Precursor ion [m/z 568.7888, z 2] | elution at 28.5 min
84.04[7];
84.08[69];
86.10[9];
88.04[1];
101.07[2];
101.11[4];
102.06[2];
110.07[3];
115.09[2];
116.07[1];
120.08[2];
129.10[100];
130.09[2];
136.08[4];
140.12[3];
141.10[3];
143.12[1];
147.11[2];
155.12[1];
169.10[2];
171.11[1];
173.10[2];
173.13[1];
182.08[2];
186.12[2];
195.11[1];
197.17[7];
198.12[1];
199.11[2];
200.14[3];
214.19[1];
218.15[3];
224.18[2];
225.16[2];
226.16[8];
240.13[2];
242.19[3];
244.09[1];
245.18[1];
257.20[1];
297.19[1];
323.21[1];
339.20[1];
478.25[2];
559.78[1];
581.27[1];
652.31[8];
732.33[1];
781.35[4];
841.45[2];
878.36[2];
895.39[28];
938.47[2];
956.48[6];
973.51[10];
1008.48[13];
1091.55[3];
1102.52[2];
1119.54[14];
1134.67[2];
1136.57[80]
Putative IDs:
1) KINEARENY (99%)
Mods: none | Cleavages seen: 7 of 8 | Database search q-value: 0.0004 | Organism: Homo sapiens | Stretches of unproven order: R6-E7
Assigned peaks:
182.08 y1
581.27 y4
652.31 y5
781.35 y6
895.39 y7
1008.48 y8
242.19 b2
841.45 b7
478.25 b8++
878.36 y7-NH3
224.18 b2-H2O
225.16 b2-NH3
339.20 b3-NH3
938.47 b8-NH3
101.11 a1
214.19 a2
559.78 prec-H2O++
1136.57 prec
84.04 imm. E-H2O
84.08 imm. K-NH3
86.10 imm. L/I
102.06 imm. E
136.08 imm. Y

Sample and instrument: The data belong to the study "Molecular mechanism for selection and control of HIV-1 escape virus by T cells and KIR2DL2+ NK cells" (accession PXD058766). Organisms in this study: Homo sapiens and Human immunodeficiency virus 1. Sample conditions: strain: CD4.221-C*12:02; material: B lymphoblastoid cells; treatment: HIV-1 NL4-3 PolV472A infection; genotype: virus Pol V472A mutant; time: 3 days post infection; extract: HLA class I peptides (W6/32 immunoprecipitation); fraction: even fraction pool. No protease digestion was performed before the peptides were measured. Instrument: Q Exactive HF.